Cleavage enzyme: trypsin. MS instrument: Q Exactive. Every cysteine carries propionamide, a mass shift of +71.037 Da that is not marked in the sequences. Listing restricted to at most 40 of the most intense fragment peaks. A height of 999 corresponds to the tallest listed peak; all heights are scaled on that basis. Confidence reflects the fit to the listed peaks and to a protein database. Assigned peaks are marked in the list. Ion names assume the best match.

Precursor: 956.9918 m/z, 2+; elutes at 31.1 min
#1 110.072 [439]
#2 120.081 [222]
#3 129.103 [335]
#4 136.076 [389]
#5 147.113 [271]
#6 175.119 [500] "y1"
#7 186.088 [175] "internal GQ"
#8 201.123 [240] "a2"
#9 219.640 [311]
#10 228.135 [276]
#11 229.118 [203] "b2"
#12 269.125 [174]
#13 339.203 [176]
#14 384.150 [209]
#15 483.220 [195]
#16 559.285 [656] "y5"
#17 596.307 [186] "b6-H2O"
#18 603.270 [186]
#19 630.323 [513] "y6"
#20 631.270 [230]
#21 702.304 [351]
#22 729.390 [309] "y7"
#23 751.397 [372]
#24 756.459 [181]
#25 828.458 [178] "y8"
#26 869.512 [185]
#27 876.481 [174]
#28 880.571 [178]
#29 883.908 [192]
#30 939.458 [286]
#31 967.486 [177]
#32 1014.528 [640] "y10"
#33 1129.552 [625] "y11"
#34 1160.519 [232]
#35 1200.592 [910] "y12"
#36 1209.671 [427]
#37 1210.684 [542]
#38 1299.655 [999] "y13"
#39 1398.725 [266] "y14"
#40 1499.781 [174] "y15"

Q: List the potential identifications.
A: LDGQTVVADGEVVAPEASR
Confidence in the match: 0.90

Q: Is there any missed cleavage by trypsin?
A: None were missed.

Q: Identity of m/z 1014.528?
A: The annotation at m/z 1014.528 is y10, which stands for the last 10 residues (GEVVAPEASR), charge 1+.

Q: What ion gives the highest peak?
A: Ion y13 is the peak at m/z 1299.655: the last 13 residues (VADGEVVAPEASR), charge 1+.

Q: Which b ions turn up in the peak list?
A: b2.